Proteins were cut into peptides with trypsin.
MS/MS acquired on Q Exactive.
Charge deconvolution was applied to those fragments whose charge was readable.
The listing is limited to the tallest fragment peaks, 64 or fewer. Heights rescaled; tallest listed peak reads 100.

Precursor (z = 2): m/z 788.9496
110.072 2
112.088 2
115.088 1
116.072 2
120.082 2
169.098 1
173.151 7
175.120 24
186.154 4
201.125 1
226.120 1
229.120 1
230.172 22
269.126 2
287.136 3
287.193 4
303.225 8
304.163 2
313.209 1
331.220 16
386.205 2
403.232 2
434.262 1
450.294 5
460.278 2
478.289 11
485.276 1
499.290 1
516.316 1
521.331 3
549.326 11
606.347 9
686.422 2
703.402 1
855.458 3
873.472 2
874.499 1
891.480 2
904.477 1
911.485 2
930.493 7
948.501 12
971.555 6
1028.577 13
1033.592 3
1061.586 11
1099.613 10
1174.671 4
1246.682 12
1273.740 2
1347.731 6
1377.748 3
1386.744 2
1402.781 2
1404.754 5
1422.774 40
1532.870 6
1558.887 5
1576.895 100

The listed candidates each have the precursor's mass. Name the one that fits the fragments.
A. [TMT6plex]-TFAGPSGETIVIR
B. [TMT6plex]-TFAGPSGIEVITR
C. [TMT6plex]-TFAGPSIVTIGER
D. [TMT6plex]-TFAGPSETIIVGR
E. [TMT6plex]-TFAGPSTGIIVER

Answer: E
Counting the matched b and y ions gives 12 for A, 12 for B, 14 for C, 12 for D and 21 for E.

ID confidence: secure
Interpreted peaks:
112.088  R-NH3 immonium
120.082  F immonium
175.120  y(1)
201.125  int(VE-CO)
226.120  int(AGP)
229.120  int(VE)
230.172  cleaved tag
287.136  y(2)-NH3
303.225  a(1)
304.163  y(2)
331.220  b(1)
386.205  y(3)-NH3
403.232  y(3)
450.294  a(2)
460.278  b(2)-H2O
478.289  b(2)
499.290  y(4)-NH3
516.316  y(4)
521.331  a(3)
549.326  b(3)
606.347  b(4)
686.422  y(6)
703.402  b(5)
873.472  b(7)-H2O
874.499  y(8)
891.480  b(7)
930.493  b(8)-H2O
948.501  b(8)
971.555  y(9)
1028.577  y(10)
1033.592  a(9)
1061.586  b(9)
1099.613  y(11)
1174.671  b(10)
1246.682  y(12)
1273.740  b(11)
1402.781  b(12)
1576.895  precursor